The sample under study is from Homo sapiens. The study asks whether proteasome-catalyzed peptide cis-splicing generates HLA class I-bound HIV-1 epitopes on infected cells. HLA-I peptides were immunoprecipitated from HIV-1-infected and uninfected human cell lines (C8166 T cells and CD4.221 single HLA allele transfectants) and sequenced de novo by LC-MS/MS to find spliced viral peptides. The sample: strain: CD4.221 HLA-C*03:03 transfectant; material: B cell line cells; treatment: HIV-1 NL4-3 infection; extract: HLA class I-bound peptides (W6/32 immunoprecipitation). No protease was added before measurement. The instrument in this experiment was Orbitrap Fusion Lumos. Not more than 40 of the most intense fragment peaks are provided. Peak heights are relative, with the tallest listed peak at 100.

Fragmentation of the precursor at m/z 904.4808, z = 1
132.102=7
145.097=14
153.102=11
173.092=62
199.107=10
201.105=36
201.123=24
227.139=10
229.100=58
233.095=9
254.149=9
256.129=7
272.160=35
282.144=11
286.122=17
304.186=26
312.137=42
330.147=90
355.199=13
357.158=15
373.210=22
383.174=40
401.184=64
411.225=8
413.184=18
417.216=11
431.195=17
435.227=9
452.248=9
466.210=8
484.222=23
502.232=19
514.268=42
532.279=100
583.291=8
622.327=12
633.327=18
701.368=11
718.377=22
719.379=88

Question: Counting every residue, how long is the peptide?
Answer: 9 residues in total.

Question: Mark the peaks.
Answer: 132.102 y1 +I | 304.186 y3 +TA | 435.227 y4 +M | 532.279 y5 +P | 633.327 y6 +T | 173.092 b2 +TA | 272.160 b3 +V | 373.210 b4 +T | 417.216 y4-H2O | 514.268 y5-H2O | 355.199 b4-H2O | 452.248 b5-H2O | 583.291 b6-H2O | 145.097 a2 | 312.137 int. TPM-H2O | 330.147 int. TPM | 401.184 int. PMTA | 431.195 int. TPMT

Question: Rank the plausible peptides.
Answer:
#1 TAVTPMTAI	0.99

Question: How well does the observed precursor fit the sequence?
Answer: Referenced to the computed m/z of 904.4808, the error is 0.0 ppm.

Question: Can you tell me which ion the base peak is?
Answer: The peak at m/z 532.279 is y5: the last 5 residues (PMTAI), charge 1+.